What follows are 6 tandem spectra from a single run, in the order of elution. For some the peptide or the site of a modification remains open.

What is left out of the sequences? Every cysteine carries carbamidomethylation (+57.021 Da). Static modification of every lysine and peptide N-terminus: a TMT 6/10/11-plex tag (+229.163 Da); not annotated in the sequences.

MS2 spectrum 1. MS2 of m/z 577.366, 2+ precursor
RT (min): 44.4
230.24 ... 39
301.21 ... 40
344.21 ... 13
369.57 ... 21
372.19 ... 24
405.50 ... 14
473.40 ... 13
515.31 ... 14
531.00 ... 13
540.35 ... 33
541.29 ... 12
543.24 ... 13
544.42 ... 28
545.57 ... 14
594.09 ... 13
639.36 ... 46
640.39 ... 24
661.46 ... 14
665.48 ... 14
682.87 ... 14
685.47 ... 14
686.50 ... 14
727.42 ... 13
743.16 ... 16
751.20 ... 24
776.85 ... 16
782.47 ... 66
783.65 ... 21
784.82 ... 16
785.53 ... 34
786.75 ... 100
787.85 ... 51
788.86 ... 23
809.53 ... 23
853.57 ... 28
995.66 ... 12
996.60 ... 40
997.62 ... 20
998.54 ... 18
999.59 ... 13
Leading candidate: AAPAVVAVAR
Chance of being right: 99%
Stretches of unproven order: V6-A7, V8-R10
Fragment annotation:
515.31: y5
685.47: y7
782.47: y8
853.57: y9
301.21: b1
372.19: b2
540.35: b4
639.36: b5
809.53: b7
344.21: a2
541.29: b4+i
640.39: b5+i
783.65: y8+i

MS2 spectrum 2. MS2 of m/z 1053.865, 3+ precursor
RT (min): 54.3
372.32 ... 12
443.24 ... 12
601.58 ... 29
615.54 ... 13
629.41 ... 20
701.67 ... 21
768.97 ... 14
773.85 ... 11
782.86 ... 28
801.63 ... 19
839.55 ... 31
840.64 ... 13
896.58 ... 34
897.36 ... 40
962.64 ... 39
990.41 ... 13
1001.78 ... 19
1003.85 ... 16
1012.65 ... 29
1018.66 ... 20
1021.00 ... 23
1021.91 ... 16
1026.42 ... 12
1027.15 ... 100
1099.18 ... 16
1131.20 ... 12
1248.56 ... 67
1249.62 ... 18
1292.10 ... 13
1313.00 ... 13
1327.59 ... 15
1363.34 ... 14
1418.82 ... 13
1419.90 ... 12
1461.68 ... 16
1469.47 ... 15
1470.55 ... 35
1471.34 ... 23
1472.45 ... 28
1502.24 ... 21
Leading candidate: AAAATGEVKGSYLNMTAGNNDEM(+15.99)ITR
Chance of being right: 75%
Other contenders: AAAATGEVKGSYLNM(+15.99)TAGNNDEMITR (15%)
Fragment annotation (first sequence):
372.32: b2
443.24: b3
615.54: b5
801.63: b7
629.41: b9(2+)
701.67: b11(2+)
782.86: b12(2+)
839.55: b13(2+)
896.58: b14(2+)
1012.65: b16(2+)
1248.56: b21(2+)
1313.00: b22(2+)
990.41: y8-H2O

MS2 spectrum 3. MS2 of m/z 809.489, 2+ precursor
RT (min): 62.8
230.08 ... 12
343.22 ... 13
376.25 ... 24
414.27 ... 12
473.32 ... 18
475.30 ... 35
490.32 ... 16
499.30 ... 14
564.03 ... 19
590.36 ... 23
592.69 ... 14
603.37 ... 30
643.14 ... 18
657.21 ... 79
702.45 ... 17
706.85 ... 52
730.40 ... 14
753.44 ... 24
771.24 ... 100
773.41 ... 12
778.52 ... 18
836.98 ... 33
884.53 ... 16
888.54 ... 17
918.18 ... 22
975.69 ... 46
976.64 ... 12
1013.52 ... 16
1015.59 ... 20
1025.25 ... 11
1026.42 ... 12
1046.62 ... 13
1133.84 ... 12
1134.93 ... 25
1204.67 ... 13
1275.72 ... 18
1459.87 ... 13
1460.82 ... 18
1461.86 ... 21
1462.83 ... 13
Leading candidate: IAGTGTWVLNK
Chance of being right: 99%
Stretches of unproven order: G3-T4, G5-T6
Fragment annotation:
376.25: y1
490.32: y2
603.37: y3
702.45: y4
888.54: y5
1046.62: y7
1204.67: y9
1275.72: y10
343.22: b1
414.27: b2
730.40: b6
1015.59: b8
473.32: y2-NH3

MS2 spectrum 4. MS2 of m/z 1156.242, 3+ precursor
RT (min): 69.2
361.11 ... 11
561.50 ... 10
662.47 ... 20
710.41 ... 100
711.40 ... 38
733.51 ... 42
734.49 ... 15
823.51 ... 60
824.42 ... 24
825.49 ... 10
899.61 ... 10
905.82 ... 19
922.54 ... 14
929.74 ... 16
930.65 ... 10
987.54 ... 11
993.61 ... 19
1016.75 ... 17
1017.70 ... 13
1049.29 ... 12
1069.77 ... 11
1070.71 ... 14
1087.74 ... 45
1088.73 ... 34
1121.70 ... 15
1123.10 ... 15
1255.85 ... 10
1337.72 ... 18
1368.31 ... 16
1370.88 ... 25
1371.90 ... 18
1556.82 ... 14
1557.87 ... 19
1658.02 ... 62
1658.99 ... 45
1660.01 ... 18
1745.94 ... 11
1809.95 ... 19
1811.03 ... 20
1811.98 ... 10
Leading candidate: ALFTAPVSAPADWTPLM(+15.99)DSEGAAVLPHDEGR
Chance of being right: 99%
Stretches of unproven order: A1-F3, P6-V7, P10-A11, P15-D18, S19-E20, G21-A22, P26-R31
Fragment annotation:
710.41: y6
823.51: y7
922.54: y8
993.61: y9
1121.70: y11
1337.72: y13
1809.95: y17
905.82: y17(2+)
1049.29: y19(2+)
561.50: b3
662.47: b4
733.51: b5
929.74: b7
1016.75: b8
1087.74: b9
1255.85: b11
1370.88: b12
1556.82: b13
1658.02: b14
1069.77: b9-H2O
1070.71: b9-NH3
711.40: y6+i
734.49: b5+i
824.42: y7+i
930.65: b7+i
1017.70: b8+i
1088.73: b9+i
1371.90: b12+i
1658.99: b14+i
1811.03: y17+i

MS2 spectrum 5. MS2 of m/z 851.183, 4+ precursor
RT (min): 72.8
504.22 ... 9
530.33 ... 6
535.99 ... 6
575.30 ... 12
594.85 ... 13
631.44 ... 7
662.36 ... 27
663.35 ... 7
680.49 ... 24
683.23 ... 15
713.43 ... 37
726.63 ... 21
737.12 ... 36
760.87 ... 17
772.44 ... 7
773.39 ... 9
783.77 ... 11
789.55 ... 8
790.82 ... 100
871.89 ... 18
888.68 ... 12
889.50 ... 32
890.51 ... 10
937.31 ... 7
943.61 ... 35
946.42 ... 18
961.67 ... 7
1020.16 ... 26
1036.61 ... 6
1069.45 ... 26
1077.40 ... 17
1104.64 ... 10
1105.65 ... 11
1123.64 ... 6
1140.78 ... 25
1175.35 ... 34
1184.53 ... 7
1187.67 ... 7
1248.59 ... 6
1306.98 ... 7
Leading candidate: DLEEFACKQPVDFVAASFVQSADDVR
Chance of being right: 99%
Stretches of unproven order: D1-K8, Q9-V11, D23-R26
Fragment annotation:
504.22: y4
575.30: y5
662.36: y6
889.50: y8
1036.61: y9
1123.64: y10
683.23: y13(2+)
726.63: b8(2+)
888.68: b11(2+)
946.42: b12(2+)
1069.45: b14(2+)
1104.64: b15(2+)
1306.98: b19(2+)
772.44: y7-H2O
773.39: y7-NH3
1105.65: y10-H2O
790.82: b9(2+) or y7
663.35: y6+i
890.51: y8+i

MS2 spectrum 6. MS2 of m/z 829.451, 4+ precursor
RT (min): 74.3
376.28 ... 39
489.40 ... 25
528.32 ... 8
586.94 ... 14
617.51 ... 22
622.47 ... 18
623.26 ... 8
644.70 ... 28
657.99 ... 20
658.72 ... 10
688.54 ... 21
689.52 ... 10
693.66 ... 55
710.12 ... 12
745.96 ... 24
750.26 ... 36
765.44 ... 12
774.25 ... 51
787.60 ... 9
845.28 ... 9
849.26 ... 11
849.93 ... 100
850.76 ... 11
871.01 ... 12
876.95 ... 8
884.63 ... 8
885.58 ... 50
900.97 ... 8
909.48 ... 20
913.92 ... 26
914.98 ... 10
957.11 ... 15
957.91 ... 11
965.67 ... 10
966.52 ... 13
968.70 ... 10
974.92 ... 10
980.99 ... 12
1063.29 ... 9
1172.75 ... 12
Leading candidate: ATVVEDASAVAAALQAAGSTEGGAEAVAQLK
Chance of being right: 90%
Stretches of unproven order: A1-A13, G18-E21, G22-A26
Fragment annotation:
376.28: y1
489.40: y2
617.51: y3
688.54: y4
787.60: y5
1172.75: y10
774.25: y14(2+)
845.28: y16(2+)
909.48: y17(2+)
965.67: y18(2+)
693.66: b13(2+)
750.26: b14(2+)
849.93: b16(2+)
586.94: y10(2+) or b10(2+)
1063.29: b21-H2O(2+) or y21-H2O(2+)
689.52: y4+i

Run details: Sample organism: Pelagomonas calceolata. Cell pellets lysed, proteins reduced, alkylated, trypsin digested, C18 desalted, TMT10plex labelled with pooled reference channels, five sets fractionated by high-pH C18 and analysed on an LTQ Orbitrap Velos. Conditions of this sample: strain: CCMP1756; material: cells; medium: Aquil synthetic seawater; mixed conditions: iron replete, deplete and resupply at high and low light, day and night, plus pooled reference; fraction: 10. Proteins were proteolysed with trypsin. MS/MS on LTQ Orbitrap Velos, fragmentation by CID. MS2 resolution: low (0.5 m/z tolerance).